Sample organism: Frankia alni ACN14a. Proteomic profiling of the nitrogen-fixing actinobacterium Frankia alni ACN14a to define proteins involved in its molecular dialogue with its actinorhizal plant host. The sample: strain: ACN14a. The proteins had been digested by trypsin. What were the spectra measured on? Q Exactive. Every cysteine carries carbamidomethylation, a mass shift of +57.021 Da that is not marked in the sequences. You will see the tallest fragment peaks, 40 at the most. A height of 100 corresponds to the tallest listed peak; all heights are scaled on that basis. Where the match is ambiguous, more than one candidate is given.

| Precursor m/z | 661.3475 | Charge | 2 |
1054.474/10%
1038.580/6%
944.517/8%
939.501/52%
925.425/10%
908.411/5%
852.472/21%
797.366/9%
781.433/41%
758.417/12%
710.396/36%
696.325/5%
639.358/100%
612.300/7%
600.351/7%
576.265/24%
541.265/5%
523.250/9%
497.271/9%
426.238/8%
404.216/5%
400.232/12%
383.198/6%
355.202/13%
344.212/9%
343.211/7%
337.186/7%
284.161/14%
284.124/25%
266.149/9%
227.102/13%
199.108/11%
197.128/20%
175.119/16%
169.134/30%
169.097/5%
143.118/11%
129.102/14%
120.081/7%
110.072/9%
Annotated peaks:
  639.358 y7
  939.501 y11
  781.433 y9
  710.396 y8
  169.134 internal PV-CO
  284.124 b3
  852.472 y10
  197.128 internal PV
  175.119 y1
  284.161 internal PVS
  400.232 y4
  266.149 internal PVS-H2O
  497.271 internal PVSAAA
  523.250 b6-H2O
  426.238 internal PVSAA
  337.186 internal PAAP
  612.300 b7
  1038.580 y12
  169.097 internal AP
  541.265 b6
Likeliest peptide: DAPVSAAAPAAPAGR 0.99
Formula: C56H92N18O19
Calculated mass: 1320.6786 Da
Mass error: +1.4 ppm
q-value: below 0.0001
Organism: Frankia alni
Likely co-fragmented peptide: GLPEQTYEAGEK, 2+, precursor 661.32. Ions: y4 404.216, y6 696.325, y7 797.366, y8 925.425, y9 1054.474